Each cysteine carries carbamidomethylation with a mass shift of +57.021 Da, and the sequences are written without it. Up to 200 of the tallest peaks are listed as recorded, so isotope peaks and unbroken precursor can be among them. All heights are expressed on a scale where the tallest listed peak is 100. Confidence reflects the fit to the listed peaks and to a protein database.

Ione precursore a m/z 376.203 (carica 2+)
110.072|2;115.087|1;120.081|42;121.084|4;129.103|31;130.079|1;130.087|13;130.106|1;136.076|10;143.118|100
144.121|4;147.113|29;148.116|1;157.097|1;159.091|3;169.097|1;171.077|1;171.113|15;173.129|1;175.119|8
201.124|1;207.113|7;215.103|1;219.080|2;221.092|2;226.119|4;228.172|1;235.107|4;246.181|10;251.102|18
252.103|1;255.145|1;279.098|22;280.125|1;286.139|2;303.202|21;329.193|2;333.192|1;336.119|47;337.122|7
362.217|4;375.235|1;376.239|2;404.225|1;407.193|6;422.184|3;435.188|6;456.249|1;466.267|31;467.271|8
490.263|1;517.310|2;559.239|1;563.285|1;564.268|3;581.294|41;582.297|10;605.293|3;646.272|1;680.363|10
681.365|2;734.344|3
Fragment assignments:
mz,ion
147.113,y1+ +K
246.181,y2+ +V
303.202,y3+ +G
466.267,y4+ +Y
581.294,y5+ +D
680.363,y6+ +V
171.113,b2+ +AV
286.139,b3+ +D
605.293,b6+ +YGV
129.103,y1-H2O+
130.087,y1-NH3+
228.172,y2-H2O+
563.285,y5-H2O+
564.268,y5-NH3+
143.118,a2+
157.097,internal-GV
215.103,internal-VD
221.092,internal-YG
251.102,internal-DY-CO
279.098,internal-DY
336.119,internal-DYG
435.188,internal-VDYG
136.076,Imm-Y
130.106,y1-H2O+ M+1
144.121,a2+ M+1
148.116,y1+ M+1
252.103,internal-DY-CO M+1
337.122,internal-DYG M+1
467.271,y4+ M+1
582.297,y5+ M+1
681.365,y6+ M+1
Peptide call: AVDYGVK
Estimated confidence: very strong
Chemical formula: C34H54N8O11; Bond coverage: 6 of 6; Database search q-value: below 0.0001; Observed mass: 750.391 Da; Stretches of unproven order: none

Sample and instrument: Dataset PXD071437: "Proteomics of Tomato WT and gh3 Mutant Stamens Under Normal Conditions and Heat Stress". Material from Solanum lycopersicum was analysed. Recorded for this sample: strain: Micro-Tom; material: stamens from 10 mm floral buds. The proteins had been digested by trypsin. Run on Q Exactive.